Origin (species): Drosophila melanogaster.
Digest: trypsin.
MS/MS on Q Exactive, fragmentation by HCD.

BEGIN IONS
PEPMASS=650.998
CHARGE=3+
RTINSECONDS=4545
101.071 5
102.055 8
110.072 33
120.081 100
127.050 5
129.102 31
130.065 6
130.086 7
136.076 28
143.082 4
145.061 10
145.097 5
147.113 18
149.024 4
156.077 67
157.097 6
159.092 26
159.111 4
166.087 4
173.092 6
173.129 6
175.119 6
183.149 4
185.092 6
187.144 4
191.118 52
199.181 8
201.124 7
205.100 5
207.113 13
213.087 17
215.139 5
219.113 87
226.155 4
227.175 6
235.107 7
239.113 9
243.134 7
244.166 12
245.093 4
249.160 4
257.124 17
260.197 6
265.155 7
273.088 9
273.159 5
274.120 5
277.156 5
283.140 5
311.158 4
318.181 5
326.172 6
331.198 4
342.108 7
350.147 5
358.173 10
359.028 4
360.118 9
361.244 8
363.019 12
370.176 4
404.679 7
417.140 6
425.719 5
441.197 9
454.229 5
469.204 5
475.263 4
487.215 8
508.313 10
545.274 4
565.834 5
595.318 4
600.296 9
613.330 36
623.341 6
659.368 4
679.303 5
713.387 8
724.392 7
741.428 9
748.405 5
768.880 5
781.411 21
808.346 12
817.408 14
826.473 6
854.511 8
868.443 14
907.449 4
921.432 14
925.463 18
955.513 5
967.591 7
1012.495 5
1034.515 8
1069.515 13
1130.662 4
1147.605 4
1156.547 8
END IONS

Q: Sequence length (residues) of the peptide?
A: 17 residues in total.

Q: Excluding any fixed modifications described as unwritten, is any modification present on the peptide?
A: No, nothing to report.

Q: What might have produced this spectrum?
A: FAVPDLDTHEIIIETTH
Est. probability: 99%

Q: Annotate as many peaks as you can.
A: {"156.077": "y1", "257.124": "y2", "358.173": "y3", "487.215": "y4", "600.296": "y5", "713.387": "y6", "826.473": "y7", "955.513": "y8", "768.880": "y13^2", "817.408": "y14^2", "545.274": "y14^3", "219.113": "b2", "318.181": "b3", "239.113": "y2-18", "469.204": "y4-18", "235.107": "y4-18^2", "191.118": "a2", "185.092": "internal PD-28", "199.181": "internal II-28", "213.087": "internal PD", "215.139": "internal EI-28", "227.175": "internal II", "243.134": "internal EI", "326.172": "internal PDL", "441.197": "internal PDLD", "679.303": "internal PDLDTH", "102.055": "imm E", "110.072": "imm H", "120.081": "imm F"}